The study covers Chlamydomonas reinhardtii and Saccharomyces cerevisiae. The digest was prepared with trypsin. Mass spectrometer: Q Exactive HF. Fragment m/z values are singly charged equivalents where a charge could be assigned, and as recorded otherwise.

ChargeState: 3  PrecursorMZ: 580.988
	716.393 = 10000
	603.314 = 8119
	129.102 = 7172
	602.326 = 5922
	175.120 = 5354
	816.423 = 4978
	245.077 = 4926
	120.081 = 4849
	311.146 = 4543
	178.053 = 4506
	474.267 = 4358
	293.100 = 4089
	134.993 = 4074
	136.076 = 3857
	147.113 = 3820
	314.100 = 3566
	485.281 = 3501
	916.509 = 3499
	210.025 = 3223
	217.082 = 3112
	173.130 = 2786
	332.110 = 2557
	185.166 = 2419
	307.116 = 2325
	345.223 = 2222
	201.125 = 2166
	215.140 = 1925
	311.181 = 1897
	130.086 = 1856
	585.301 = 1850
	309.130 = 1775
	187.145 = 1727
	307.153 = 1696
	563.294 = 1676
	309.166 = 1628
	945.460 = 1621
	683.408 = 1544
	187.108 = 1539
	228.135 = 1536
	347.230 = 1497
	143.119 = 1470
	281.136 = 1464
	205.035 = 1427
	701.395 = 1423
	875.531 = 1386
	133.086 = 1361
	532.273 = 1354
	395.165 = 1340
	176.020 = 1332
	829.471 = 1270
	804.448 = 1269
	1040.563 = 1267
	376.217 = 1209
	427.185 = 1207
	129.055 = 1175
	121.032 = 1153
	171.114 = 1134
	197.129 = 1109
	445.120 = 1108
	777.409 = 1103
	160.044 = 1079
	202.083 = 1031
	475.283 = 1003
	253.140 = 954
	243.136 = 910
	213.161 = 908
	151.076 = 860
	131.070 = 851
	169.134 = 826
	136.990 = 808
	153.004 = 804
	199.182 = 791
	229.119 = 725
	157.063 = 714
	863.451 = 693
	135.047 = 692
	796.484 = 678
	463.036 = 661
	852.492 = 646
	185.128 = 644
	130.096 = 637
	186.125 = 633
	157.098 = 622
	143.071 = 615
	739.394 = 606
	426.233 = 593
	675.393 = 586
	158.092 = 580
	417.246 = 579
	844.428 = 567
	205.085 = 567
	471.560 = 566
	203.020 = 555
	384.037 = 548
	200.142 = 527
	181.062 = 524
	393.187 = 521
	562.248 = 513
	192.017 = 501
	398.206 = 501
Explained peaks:
mz,ion
158.092,y1-NH3
175.120,y1
345.223,y3
474.267,y4
585.301,y5-NH3
602.326,y5
683.408,b6
701.395,y6
816.423,y7
945.460,y8
1040.563,b9
Best hit: LKNVVELEDVQEAVR, firm, 99%
Formula: C75H129N21O26; Calculated monoisotopic mass: 1739.9418 Da; Matched intensity: 16%; Bonds covered: 8 of 14; Protein's organism: Saccharomyces cerevisiae; Neutral mass: 1739.942 Da